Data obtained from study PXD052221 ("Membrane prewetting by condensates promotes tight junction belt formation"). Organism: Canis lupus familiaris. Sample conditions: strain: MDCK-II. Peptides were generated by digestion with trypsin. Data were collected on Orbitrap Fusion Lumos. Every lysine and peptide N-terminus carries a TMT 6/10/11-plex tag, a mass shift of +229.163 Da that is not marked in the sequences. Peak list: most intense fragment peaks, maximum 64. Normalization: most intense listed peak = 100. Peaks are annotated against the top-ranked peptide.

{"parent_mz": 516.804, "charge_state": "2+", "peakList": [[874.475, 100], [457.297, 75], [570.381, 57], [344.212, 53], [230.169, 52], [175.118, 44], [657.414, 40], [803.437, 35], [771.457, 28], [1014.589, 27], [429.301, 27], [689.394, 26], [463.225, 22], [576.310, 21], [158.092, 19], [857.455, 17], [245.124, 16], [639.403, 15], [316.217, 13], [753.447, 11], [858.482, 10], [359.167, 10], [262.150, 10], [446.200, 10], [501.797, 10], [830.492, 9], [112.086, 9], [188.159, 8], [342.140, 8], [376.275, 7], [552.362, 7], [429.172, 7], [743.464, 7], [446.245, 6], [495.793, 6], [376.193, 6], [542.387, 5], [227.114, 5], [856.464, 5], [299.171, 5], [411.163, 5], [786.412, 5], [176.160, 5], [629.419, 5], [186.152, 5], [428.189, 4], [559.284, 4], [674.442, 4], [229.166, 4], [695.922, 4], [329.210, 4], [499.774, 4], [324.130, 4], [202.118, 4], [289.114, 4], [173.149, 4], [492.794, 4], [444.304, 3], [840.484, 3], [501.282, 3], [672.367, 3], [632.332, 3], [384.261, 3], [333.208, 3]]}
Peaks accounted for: y1 (175.118) | y2 (262.150) | y3 (376.193) | y4 (463.225) | y5 (576.310) | y6 (689.394) | b1 (344.212) | b2 (457.297) | b3 (570.381) | b4 (657.414) | b5 (771.457) | b6 (858.482) | y1-NH3 (158.092) | y2-NH3 (245.124) | y3-NH3 (359.167) | y4-NH3 (446.200) | y5-NH3 (559.284) | y6-NH3 (672.367) | b4-H2O (639.403) | b5-H2O (753.447) | b6-H2O (840.484) | a1 (316.217) | a2 (429.301) | a3 (542.387) | a4 (629.419) | a5 (743.464) | a6 (830.492) | internal SNS (289.114) | R-NH3 immonium (112.086) | intact tag (230.169)
Peptide call: NILSNSR
Conf.: 99%
Modified residues: only the fixed ones | Share of listed intensity explained: 65% | Backbone bonds with an ion: 6 of 6 | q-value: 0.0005 | Protein match: Succinate--CoA ligase [GDP-forming] subunit beta, mitochondrial (SUCLG2, A0A8C0SAP8) | Location: 433-439 | Observed mass: 1031.593 Da